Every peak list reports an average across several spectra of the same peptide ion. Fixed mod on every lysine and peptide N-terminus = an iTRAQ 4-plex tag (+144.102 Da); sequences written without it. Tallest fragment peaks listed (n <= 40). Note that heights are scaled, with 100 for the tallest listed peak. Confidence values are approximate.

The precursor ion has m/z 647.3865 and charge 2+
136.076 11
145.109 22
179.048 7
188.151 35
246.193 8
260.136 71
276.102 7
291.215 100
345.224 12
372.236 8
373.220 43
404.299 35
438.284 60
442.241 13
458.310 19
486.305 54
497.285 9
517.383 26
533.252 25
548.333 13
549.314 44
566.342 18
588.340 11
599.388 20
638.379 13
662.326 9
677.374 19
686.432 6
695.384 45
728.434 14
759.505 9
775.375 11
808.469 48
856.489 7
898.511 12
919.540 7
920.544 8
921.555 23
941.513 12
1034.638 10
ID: DILLEQFK
Estimated probability: 99%
Mods: only the fixed ones | Formula: C55[13C]6H100N12[15N]2O16 | Theoretical neutral mass: 1292.7584 Da | Explained intensity: 71% | Order not shown by the fragments: none
Fragment annotation:
291.215	y1
438.284	y2
566.342	y3
695.384	y4
808.469	y5
921.555	y6
1034.638	y7
260.136	b1
373.220	b2
486.305	b3
599.388	b4
728.434	b5
856.489	b6
548.333	y3-H2O
549.314	y3-NH3
677.374	y4-H2O
345.224	a2
458.310	a3
638.379	precursor-H2O^2
145.109	tag ion

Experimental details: In terms of species, the sample is from Plasmodium falciparum. Acquired with HCD fragmentation.